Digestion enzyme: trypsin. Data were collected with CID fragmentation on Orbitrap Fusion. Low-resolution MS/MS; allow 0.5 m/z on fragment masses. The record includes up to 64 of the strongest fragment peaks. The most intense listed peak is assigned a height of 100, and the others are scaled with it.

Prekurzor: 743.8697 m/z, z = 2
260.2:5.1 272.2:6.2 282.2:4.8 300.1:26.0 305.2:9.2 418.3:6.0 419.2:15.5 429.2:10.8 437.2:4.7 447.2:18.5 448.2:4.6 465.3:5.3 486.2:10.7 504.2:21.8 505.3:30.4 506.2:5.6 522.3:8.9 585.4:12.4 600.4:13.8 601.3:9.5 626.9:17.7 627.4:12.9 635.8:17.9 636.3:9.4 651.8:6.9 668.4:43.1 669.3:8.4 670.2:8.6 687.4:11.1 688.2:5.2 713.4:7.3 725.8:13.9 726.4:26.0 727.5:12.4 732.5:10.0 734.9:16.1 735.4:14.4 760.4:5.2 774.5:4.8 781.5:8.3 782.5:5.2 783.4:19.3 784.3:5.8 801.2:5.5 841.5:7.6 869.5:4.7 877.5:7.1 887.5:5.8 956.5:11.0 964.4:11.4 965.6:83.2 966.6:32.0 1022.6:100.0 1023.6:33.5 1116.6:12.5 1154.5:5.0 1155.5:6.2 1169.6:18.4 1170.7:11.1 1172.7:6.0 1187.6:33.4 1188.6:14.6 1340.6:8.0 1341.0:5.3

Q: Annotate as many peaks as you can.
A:
  305.2 y3 +SAK
  418.3 y4 +L
  505.3 y5 +S
  668.4 y6 +Y
  781.5 y7 +L
  965.6 y9 +PS
  1022.6 y10 +G
  1169.6 y11 +F
  585.4 y11^2
  635.8 y12^2 +T
  465.3 b4
  522.3 b5 +G
  626.9 y12-H2O^2
  300.1 b3-H2O
  447.2 b4-H2O
  504.2 b5-H2O
  964.4 b9-H2O
  437.2 a4
  734.9 p-H2O^2
  506.2 y5+i
  669.3 y6+i
  782.5 y7+i
  966.6 y9+i
  1023.6 y10+i
  1170.7 y11+i

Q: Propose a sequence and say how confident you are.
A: ESTFGPSLYSLSAK
How sure: 99%

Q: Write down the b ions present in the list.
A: b4 and b5.

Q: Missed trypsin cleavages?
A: Zero.

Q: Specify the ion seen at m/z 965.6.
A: mz=965.6; ion=y9; description=the last 9 residues (PSLYSLSAK), charge 1+

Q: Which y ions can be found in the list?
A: y3, y4, y5, y6, y7, y9, y10, y11 and y12.